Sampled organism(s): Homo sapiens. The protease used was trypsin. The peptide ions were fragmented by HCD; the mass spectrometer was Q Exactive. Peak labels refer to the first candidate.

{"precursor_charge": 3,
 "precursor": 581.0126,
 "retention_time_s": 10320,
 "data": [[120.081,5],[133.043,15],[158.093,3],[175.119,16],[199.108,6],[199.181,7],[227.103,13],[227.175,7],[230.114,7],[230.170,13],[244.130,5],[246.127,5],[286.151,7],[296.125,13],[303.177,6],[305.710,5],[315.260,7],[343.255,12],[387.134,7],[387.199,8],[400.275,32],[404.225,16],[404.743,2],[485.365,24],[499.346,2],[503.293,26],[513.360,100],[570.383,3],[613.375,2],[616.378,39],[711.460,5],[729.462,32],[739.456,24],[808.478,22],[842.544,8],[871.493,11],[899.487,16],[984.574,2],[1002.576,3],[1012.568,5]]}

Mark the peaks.
175.119 [y1 +R] | 303.177 [y2 +Q] | 404.225 [y3 +T] | 503.293 [y4 +V] | 616.378 [y5 +L] | 729.462 [y6 +L] | 842.544 [y7 +I] | 1002.576 [y8 +C(+57.02)] | 343.255 [b1 +(+229.16)-L] | 400.275 [b2 +G] | 513.360 [b3 +I] | 739.456 [b5 +PE] | 899.487 [b6 +C(+57.02)] | 1012.568 [b7 +I] | 158.093 [y1-NH3] | 286.151 [y2-NH3] | 387.199 [y3-NH3] | 984.574 [y8-H2O] | 315.260 [a1] | 485.365 [a3] | 711.460 [a5] | 871.493 [a6] | 199.108 [PE-CO internal] | 199.181 [IL-CO internal] | 227.103 [PE internal] | 227.175 [IL internal] | 230.114 [TQ internal] | 387.134 [PEC(+57.02) internal] | 133.043 [imm C(cam)] | 230.170 [tag ion]

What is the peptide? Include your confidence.
(+229.16)-LGIPEC(+57.02)ILLVTQR (prob. 0.99)

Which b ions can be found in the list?
b1, b2, b3, b5, b6 and b7.

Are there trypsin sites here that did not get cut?
None were missed.